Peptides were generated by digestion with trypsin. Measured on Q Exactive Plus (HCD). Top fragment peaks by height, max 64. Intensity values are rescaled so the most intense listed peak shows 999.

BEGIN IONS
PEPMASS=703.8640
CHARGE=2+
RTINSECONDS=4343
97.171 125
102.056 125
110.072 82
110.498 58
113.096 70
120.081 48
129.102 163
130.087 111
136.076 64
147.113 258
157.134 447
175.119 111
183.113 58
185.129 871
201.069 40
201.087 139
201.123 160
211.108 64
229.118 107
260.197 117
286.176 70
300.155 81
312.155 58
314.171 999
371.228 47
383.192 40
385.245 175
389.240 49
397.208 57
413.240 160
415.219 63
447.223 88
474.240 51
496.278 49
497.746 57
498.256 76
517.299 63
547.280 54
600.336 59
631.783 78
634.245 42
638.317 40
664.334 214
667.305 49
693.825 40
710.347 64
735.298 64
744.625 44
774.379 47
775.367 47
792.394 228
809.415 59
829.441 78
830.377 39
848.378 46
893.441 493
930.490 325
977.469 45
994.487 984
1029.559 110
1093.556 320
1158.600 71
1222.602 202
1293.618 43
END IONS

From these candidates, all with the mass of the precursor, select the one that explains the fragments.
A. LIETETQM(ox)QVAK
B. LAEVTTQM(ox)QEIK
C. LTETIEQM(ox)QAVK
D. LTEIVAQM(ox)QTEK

Choice B (LAEVTTQM(ox)QEIK). Matching the b and y ions to the spectrum gives 2 for A, 16 for B, 2 for C and 2 for D.

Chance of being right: 99%
Fragment assignments: 147.113 -> y1, 260.197 -> y2, 389.240 -> y3, 517.299 -> y4, 664.334 -> y5, 792.394 -> y6, 893.441 -> y7, 447.223 -> y7^2, 994.487 -> y8, 497.746 -> y8^2, 1093.556 -> y9, 547.280 -> y9^2, 1222.602 -> y10, 185.129 -> b2, 314.171 -> b3, 413.240 -> b4, 129.102 -> y1-H2O, 130.087 -> y1-NH3, 371.228 -> y3-H2O, 600.336 -> y5-CH4SO, 774.379 -> y6-H2O, 775.367 -> y6-NH3, 829.441 -> y7-CH4SO, 930.490 -> y8-CH4SO, 977.469 -> y8-NH3, 1029.559 -> y9-CH4SO, 1158.600 -> y10-CH4SO, 638.317 -> y11-H2O^2, 496.278 -> b5-H2O, 157.134 -> a2, 286.176 -> a3, 385.245 -> a4, 183.113 -> internal VT-H2O, 201.087 -> internal AE, 201.123 -> internal VT, 211.108 -> internal EV-H2O, 229.118 -> internal EV, 300.155 -> internal AEV, 102.056 -> imm(E)